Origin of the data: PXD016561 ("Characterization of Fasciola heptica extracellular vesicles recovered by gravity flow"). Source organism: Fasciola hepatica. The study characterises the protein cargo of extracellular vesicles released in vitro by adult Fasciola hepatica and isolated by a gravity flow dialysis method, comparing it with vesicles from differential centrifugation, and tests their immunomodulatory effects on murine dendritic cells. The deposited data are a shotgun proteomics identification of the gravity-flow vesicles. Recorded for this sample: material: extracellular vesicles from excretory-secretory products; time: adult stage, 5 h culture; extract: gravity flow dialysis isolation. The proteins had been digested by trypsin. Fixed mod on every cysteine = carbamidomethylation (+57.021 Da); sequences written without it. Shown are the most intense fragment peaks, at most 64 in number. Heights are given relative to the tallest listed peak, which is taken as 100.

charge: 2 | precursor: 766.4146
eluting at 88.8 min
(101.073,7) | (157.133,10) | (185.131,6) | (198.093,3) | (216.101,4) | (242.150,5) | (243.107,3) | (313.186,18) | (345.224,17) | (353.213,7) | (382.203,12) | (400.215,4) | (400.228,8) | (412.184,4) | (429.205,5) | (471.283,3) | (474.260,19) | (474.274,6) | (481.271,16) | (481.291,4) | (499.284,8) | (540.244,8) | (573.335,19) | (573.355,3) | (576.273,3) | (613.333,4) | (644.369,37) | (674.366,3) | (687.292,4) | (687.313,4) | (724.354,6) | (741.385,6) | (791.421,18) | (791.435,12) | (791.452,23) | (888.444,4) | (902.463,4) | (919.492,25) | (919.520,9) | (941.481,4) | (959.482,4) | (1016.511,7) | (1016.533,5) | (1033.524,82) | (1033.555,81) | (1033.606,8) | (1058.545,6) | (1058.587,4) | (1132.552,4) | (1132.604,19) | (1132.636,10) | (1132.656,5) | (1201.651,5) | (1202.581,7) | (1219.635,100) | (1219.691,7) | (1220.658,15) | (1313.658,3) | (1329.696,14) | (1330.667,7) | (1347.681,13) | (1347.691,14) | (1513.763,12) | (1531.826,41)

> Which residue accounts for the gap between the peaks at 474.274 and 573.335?
Observed difference: 99.061. Matching residue: valine (V). Residue mass: 99.068.

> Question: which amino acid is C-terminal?
Arginine, written R.

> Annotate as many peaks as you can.
345.224 = y3 +GLR | 474.274 = y4 +E | 573.335 = y5 +V | 644.369 = y6 +A | 791.435 = y7 +F | 919.492 = y8 +Q | 1033.555 = y9 +N | 1132.604 = y10 +V | 1219.635 = y11 +S | 1347.691 = y12 +Q | 674.366 = y12 2+ | 185.131 = b2 +AL | 313.186 = b3 +Q | 400.215 = b4 +S | 499.284 = b5 +V | 613.333 = b6 +N | 741.385 = b7 +Q | 888.444 = b8 +F | 959.482 = b9 +A | 1058.545 = b10 +V | 902.463 = y8-NH3 | 1016.511 = y9-NH3 | 1201.651 = y11-H2O | 1329.696 = y12-H2O | 1330.667 = y12-NH3 | 382.203 = b4-H2O | 481.271 = b5-H2O | 724.354 = b7-NH3 | 941.481 = b9-H2O | 157.133 = a2 | 242.150 = int. LQ | 243.107 = int. NQ | 429.205 = int. QSVN

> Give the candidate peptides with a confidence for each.
ALQSVNQFAVEGLR
Confidence: firm, 99%

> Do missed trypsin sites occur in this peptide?
It has none.

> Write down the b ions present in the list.
b2, b3, b4, b5, b6, b7, b8, b9 and b10.

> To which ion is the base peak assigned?
The ion y11 gives the peak at m/z 1219.635; it corresponds to the last 11 residues (SVNQFAVEGLR), charge 1+.

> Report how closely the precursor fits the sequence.
m/z calculated: 766.4150. Resulting error: -0.5 ppm.